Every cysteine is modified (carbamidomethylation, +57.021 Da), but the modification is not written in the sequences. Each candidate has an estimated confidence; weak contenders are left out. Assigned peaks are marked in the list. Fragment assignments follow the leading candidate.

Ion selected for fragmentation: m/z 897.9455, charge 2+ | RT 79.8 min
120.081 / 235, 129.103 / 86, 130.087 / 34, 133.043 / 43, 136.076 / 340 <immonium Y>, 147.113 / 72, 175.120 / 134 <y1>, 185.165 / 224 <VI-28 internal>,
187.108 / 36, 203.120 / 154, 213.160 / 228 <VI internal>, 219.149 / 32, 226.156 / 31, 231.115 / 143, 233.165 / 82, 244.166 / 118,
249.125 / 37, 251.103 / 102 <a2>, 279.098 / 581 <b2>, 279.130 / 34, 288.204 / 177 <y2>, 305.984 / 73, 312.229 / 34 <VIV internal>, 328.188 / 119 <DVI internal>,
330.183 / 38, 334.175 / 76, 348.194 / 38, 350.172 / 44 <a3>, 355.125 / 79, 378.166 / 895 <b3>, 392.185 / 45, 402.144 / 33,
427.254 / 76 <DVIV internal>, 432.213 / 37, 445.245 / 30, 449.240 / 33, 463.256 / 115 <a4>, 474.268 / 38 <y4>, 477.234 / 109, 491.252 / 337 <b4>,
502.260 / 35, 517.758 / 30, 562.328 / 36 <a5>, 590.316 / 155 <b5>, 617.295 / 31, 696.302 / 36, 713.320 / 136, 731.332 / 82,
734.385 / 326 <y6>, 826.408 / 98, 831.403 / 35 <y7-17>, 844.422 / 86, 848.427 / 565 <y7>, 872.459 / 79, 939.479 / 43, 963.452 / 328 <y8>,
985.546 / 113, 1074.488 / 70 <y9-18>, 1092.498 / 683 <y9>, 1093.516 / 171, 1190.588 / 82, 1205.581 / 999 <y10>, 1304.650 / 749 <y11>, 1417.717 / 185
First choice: YDVIVIEDNPYGEIR (0.99)
Modifications: none
Precursor error: -4.0 ppm
Share of listed intensity explained: 72%
Cleavages seen: 11 of 14
Protein's organism: Clostridioides difficile
Precursor neutral mass: 1793.876 Da
Residues whose order the peaks leave open: Y1-D2, P10-Y11, G12-E13

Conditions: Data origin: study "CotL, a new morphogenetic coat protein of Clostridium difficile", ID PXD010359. The biological material was derived from Clostridioides difficile 630. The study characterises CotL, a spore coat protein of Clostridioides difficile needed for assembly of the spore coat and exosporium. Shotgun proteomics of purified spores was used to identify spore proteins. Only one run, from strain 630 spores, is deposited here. Protein digestion was performed with trypsin. Mass spectrometer: Q Exactive HF. Fragmentation method: HCD.